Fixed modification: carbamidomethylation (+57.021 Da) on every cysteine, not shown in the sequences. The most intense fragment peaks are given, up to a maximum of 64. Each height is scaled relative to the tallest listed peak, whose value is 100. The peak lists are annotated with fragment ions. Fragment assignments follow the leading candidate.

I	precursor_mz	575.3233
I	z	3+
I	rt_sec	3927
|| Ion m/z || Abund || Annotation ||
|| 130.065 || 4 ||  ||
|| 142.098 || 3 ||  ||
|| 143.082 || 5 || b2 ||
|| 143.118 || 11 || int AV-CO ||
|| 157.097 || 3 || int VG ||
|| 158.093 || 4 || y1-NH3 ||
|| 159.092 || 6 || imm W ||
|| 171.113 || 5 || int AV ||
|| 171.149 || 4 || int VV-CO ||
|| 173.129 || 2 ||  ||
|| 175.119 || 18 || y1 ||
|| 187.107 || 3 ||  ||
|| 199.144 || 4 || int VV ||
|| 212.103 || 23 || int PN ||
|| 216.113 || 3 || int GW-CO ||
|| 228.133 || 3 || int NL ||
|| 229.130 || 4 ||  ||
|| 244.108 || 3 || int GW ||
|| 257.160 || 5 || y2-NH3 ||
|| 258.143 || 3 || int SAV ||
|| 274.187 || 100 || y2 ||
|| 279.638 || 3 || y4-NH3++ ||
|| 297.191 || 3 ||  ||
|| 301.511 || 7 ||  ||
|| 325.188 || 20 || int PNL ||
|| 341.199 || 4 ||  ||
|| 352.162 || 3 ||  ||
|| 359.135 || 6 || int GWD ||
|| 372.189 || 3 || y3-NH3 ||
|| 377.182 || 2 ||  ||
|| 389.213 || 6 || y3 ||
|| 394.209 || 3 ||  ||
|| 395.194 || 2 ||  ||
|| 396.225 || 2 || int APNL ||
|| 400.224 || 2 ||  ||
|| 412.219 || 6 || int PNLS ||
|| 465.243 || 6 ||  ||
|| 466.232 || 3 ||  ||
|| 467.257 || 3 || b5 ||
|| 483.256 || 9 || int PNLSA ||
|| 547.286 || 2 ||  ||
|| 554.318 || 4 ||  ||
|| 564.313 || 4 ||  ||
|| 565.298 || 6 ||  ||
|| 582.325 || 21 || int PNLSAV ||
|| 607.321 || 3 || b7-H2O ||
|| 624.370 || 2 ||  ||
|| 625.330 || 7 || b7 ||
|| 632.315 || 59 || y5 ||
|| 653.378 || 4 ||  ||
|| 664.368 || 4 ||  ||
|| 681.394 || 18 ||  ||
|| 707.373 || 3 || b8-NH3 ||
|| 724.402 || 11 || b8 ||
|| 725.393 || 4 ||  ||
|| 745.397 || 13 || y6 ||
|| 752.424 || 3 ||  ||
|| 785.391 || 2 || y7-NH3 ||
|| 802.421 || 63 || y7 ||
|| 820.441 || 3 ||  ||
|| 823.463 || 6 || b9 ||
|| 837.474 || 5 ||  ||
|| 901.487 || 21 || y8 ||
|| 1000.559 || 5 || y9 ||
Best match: AAPNLSAVVVGLGWDVR (0.99)
Formula: C78H126N22O22 | Calculated monoisotopic mass: 1722.9417 Da | Intensity explained: 81% | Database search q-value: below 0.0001 | Precursor neutral mass: 1722.948 Da | Residues whose order the peaks leave open: P3-L5, S6-A7, G13-W14

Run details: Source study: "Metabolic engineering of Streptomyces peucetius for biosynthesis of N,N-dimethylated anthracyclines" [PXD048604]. The specimen is from Streptomyces peucetius subsp. caesius. Protease: trypsin. Run on Q Exactive HF, fragmented with HCD.